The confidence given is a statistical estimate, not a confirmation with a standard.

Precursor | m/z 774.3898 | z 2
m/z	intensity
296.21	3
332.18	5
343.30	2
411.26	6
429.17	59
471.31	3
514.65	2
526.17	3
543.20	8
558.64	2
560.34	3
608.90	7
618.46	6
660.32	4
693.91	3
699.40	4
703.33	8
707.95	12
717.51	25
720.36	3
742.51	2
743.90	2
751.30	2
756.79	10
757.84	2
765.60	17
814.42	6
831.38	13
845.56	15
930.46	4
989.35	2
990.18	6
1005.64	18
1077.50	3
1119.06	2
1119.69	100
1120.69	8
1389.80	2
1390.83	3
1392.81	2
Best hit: [TMT6plex]-IQFVGAC[Carbamidomethyl]NPPTD
Confidence in the match: almost certain, 99%
Not ruled out: nothing close
Elemental formula: C65[13C]4H107N16[15N]O21S | Calculated mass: 1546.7653 Da | Error: -0.1 ppm | Cleavages seen: 8 of 11 | Protein's organism: Homo sapiens | Neutral mass: 1546.765 Da | Cleavage: one end was not made by the enzyme
Interpreted peaks:
296.21	3	?
332.18	5	y3
343.30	2	b1
411.26	6	y4-18
429.17	59	y4
471.31	3	b2
514.65	2	?
526.17	3	y5-17
543.20	8	y5
558.64	2	?
560.34	3	?
608.90	7	?
618.46	6	b3
660.32	4	?
693.91	3	?
699.40	4	b4-18
703.33	8	y6
707.95	12	?
717.51	25	b4
720.36	3	?
742.51	2	?
743.90	2	?
751.30	2	?
756.79	10	?
757.84	2	?
765.60	17	precursor-18(2+)
814.42	6	y8-17
831.38	13	y8
845.56	15	b6
930.46	4	y9
989.35	2	?
990.18	6	?
1005.64	18	b7
1077.50	3	y10
1119.06	2	?
1119.69	100	b8
1120.69	8	b8 iso1
1389.80	2	?
1390.83	3	?
1392.81	2	?

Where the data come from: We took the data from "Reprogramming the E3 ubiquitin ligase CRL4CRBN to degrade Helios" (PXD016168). The sample analysed here came from Homo sapiens. The sample: run type: fraction series; strain: Jurkat; material: cells; health: T-cell acute lymphoblastic leukemia cell line; time: 4 hours; tmt channels: vehicle (DMSO) x3, ALV1 1 µM, ALV2 1 µM; fraction: 23. Digested with trypsin. Instrument = Orbitrap Fusion Lumos; fragmentation = CID. Fragment masses are of low resolution, good to about 0.5 m/z.